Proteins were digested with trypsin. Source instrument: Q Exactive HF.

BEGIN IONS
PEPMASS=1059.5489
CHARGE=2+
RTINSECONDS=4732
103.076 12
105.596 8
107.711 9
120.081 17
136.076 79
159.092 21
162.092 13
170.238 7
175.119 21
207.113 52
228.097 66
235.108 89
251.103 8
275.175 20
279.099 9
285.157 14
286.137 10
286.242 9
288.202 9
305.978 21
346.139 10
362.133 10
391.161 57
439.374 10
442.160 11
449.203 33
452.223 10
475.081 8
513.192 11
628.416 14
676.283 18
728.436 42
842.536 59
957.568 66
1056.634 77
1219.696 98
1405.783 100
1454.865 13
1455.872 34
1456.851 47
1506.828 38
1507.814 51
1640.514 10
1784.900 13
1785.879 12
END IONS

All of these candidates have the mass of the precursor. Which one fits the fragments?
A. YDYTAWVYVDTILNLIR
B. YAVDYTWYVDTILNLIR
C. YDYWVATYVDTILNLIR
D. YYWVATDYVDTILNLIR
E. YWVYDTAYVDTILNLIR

Candidate B. b and y ions with a match: 9 for A, 12 for B, 9 for C, 8 for D and 8 for E.

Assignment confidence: 99%
Labelled peaks:
immonium Y	136.076
immonium W	159.092
y1	175.119
a2	207.113
b2	235.108
internal DY-CO	251.103
internal DY	279.099
internal AVD	286.137
y2	288.202
b4	449.203
y5	628.416
y7	842.536
y8	957.568
y9	1056.634
y10	1219.696
y11	1405.783
y12	1506.828
y14	1784.900